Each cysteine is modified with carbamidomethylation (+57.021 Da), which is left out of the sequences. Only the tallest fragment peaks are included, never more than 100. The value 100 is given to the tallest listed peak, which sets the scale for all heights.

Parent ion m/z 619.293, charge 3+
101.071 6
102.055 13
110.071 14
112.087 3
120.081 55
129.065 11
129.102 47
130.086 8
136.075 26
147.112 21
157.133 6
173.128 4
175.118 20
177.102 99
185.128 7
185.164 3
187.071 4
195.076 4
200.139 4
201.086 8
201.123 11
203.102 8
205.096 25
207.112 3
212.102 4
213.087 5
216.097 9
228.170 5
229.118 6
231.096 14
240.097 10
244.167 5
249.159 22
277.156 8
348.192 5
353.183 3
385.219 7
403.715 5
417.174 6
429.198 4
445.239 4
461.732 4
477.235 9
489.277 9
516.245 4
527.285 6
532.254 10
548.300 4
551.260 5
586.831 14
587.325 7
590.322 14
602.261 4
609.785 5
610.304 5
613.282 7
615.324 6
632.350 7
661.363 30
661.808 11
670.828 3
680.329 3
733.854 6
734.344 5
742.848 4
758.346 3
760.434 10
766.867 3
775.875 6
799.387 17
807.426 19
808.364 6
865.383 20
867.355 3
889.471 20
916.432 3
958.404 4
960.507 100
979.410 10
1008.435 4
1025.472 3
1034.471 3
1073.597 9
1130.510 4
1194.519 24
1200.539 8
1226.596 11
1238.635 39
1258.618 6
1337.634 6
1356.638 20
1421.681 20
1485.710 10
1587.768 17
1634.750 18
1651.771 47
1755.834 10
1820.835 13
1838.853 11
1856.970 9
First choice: GFTEVKSQNGEFM[+15.9949]THK (prob. 99%)
Mods: oxidation on M13
Molecular formula: C80H122N22O27S
Monoisotopic mass: 1854.8570 Da
Matched intensity: 41%
Backbone bonds with an ion: 9 of 15
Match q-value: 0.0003
Organism: Homo sapiens
Measured neutral mass: 1854.857 Da
Residues whose order the peaks leave open: G1-F2, T3-E4, S7-N9, E11-F12, T14-H15
Peak assignments:
177.102,a2
120.081,immonium F
1651.771,y14
129.102,y1-H2O
205.096,b2
1194.519,y10
147.112,y1
1421.681,y12
865.383,y7
1634.750,y14-NH3
1587.768,y14-CH4SO
110.071,immonium H
102.055,immonium E
661.808,y11 2+
532.254,y4
477.235,int. FTEV
130.086,y1-NH3
385.219,y3
613.282,precursor-H2O 3+
417.174,b4-H2O
1258.618,y11-CH4SO
808.364,y6
615.324,y5-CH4SO
101.071,immonium Q
551.260,y14 3+
516.245,b5-H2O
766.867,y13-H2O 2+

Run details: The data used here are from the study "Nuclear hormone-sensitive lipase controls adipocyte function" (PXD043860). The analysed material came from Homo sapiens. Protein digestion was performed with trypsin. The measurements were made on Q Exactive. Multiply charged fragments may be listed at their singly charged m/z, since the data were charge-deconvoluted.